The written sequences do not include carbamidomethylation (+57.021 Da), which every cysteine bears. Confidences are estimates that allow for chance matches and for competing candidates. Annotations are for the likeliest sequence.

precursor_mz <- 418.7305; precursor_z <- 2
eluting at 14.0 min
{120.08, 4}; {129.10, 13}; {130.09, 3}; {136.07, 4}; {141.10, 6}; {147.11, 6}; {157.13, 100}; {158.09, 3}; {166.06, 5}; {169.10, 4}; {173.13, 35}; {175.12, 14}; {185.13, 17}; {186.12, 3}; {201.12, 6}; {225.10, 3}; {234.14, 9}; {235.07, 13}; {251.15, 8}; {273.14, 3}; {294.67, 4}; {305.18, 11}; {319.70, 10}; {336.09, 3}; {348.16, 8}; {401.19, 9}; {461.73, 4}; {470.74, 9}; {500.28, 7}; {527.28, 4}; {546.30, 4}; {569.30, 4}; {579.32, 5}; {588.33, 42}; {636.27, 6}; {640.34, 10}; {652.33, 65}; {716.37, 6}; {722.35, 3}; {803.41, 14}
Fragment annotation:
147.11  y1 +K
234.14  y2 +S
305.18  y3 +A
652.33  y6 +SM[Oxidation]I
185.13  b2 +AI
129.10  y1-H2O
130.09  y1-NH3
201.12  y4-NH3++
588.33  y6-CH4SO
157.13  a2
235.07  internal SM[Oxidation]
348.16  internal ISM[Oxidation]
Peptide call: AISM[Oxidation]IASK, high
Molecular formula: C35H65N9O12S
Error: -1.1 ppm
From protein: Xpo1 domain-containing protein (tsr-1, A0A3P6NNQ0)
Taxon: Caenorhabditis elegans

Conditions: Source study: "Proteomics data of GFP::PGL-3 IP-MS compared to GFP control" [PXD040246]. Sample source (organism): Caenorhabditis elegans. The sample: material: embryos; treatment: heat stress (26 °C); extract: GFP-Trap immunoprecipitation. Peptides were generated by digestion with trypsin. Precursors were fragmented using HCD; instrument: Orbitrap Exploris 480.